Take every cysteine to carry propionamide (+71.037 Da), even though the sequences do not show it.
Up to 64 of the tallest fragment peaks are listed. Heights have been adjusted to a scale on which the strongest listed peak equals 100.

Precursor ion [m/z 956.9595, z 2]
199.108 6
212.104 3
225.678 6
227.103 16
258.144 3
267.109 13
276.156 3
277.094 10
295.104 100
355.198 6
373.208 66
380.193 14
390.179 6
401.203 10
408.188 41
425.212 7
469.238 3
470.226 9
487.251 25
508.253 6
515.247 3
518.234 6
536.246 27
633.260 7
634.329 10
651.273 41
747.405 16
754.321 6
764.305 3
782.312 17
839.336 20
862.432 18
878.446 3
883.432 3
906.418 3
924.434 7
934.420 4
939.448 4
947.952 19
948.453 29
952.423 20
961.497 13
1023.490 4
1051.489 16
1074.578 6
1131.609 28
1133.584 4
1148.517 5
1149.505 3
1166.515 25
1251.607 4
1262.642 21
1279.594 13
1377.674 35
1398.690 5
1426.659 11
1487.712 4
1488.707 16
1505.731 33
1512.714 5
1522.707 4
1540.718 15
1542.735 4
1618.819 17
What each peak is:
* 295.10 = b2+
* 373.21 = y3+
* 408.19 = b3+
* 651.27 = b5+
* 1377.67 = y12+
* 1505.73 = y13+
* 948.45 = precursor-NH3++
* 1131.61 = y10+
* 536.25 = b4+
* 487.25 = y4+
* 1166.52 = b10+
* 1262.64 = y11+
* 952.42 = b8+
* 839.34 = b7+
* 947.95 = precursor-H2O++
* 862.43 = y7+
* 782.31 = b6+
* 1618.82 = y14+
* 747.41 = y6+
* 1488.71 = y13-NH3+
* 1051.49 = b9+
* 227.10 = internal PE
* 1540.72 = b13+
* 380.19 = a3+
* 1279.59 = b11+
* 961.50 = y8+
* 267.11 = a2+
* 1426.66 = b12+
* 277.09 = b2-H2O+
* 470.23 = y4-NH3+
* 633.26 = b5-H2O+
* 390.18 = b3-H2O+
* 518.23 = b4-H2O+
* 355.20 = y3-H2O+
* 199.11 = internal PE-CO
* 1074.58 = y9+
* 754.32 = a6+
* 508.25 = a4+
* 1512.71 = a13+
* 1487.71 = y13-H2O+
* 1522.71 = b13-H2O+
* 1251.61 = a11+
* 1023.49 = a9+
* 276.16 = y2+
* 764.31 = b6-H2O+
* 878.45 = y15++
* 258.14 = y2-H2O+
* 469.24 = y4-H2O+
* 212.10 = internal NP
Top hit: [Formyl]-EHLQDMGLVDLFNPEK, probability 0.90
Mods: formylation on the N-terminus | Formula: C84H129N21O28S | Bond coverage: 14 of 15 | Observed mass: 1911.904 Da | Residues whose order the peaks leave open: E15-K16

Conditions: For digestion, trypsin was used. Acquisition details: instrument Orbitrap Exploris 240, fragmentation HCD.